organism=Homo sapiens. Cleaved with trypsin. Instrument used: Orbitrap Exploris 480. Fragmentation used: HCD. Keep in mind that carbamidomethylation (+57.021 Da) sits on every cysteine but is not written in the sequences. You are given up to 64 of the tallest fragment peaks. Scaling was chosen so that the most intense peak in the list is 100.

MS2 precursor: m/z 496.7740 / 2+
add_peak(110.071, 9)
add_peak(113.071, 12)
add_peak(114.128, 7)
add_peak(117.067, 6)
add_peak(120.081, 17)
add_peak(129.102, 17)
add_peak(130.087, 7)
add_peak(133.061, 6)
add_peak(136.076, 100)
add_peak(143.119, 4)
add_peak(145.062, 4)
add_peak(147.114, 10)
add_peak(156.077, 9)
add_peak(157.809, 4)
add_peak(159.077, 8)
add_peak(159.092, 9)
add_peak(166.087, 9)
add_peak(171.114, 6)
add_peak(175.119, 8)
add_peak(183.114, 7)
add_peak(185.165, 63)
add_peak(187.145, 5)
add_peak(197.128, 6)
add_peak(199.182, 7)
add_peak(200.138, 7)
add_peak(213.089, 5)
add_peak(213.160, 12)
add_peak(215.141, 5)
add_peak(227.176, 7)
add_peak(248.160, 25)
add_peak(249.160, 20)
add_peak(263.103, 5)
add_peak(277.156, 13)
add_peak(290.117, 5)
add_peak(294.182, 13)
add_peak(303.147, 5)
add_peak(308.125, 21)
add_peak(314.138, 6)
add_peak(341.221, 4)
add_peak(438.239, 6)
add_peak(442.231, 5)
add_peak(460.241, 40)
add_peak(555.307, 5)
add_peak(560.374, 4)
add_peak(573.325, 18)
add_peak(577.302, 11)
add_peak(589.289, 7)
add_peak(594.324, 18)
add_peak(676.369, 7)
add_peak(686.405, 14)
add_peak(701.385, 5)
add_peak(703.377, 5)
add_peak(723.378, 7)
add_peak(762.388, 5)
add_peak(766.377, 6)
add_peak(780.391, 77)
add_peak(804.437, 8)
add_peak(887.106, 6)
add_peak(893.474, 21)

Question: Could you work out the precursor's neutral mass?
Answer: A neutral mass of 991.533 Da follows from (m/z − 1.00728) × 2.

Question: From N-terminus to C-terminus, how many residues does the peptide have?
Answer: 10 residues in total.

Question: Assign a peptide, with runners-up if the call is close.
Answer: VLGEVGSGFK
Match confidence: 0.99

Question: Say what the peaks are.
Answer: 780.391 y8, 185.165 a2, 893.474 y9, 594.324 y6, 120.081 imm F, 129.102 y1-H2O, 294.182 y2, 277.156 y2-NH3, 213.160 b2, 577.302 y6-NH3, 147.114 y1, 130.087 y1-NH3, 723.378 y7, 438.239 y4, 555.307 b6, 762.388 y8-H2O

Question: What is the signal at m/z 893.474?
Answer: At m/z 893.474 the ion is y9, which denotes the last 9 residues (LGEVGSGFK), charge 1+.

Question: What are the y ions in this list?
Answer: y1, y2, y4, y6, y7, y8 and y9.

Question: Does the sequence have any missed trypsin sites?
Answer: Zero.